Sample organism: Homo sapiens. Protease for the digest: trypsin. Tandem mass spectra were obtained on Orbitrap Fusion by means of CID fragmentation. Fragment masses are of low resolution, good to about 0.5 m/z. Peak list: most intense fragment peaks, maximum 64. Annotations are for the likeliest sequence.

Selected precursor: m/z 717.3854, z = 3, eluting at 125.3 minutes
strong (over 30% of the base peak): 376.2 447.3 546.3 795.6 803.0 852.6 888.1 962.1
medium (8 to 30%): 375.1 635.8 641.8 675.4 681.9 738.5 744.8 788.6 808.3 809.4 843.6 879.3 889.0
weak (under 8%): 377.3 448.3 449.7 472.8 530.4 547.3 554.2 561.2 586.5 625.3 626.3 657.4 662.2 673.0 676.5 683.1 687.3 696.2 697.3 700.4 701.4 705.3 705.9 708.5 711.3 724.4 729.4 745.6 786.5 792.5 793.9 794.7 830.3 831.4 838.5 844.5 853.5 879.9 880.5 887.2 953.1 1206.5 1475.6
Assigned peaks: 376.2 -> y(1) +K(+229.16); 447.3 -> y(2) +A; 546.3 -> y(3) +V; 675.4 -> y(4) +E; 788.6 -> y(5) +I; 472.8 -> y(6) 2+ +R; 687.3 -> y(10) 2+; 744.8 -> y(11) 2+ +D; 795.6 -> y(12) 2+ +T; 962.1 -> y(14) 2+ +FW; 641.8 -> y(14) 3+; 375.1 -> b(3) +NIF; 561.2 -> b(4) +W; 662.2 -> b(5) +T; 1206.5 -> b(10); 681.9 -> b(11) 2+ +R; 1475.6 -> b(12) +I; 738.5 -> b(12) 2+; 803.0 -> b(13) 2+ +E; 852.6 -> b(14) 2+ +V; 888.1 -> b(15) 2+ +A; 657.4 -> y(4)-H2O; 843.6 -> b(14)-H2O 2+; 635.8 -> y(14)-H2O 3+ or y(9)-NH3 2+; 377.3 -> y(1) 13C; 448.3 -> y(2) 13C; 547.3 -> y(3) 13C; 676.5 -> y(4) 13C
First choice: NIFWTDSNLDRIEVAK(+229.16) (confident, 99%)
Formula: C94[13C]4H153N24[15N]O29
Error: -1.2 ppm
Backbone bonds with an ion: 11 of 15
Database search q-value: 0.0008
Species: Homo sapiens
Measured neutral mass: 2149.134 Da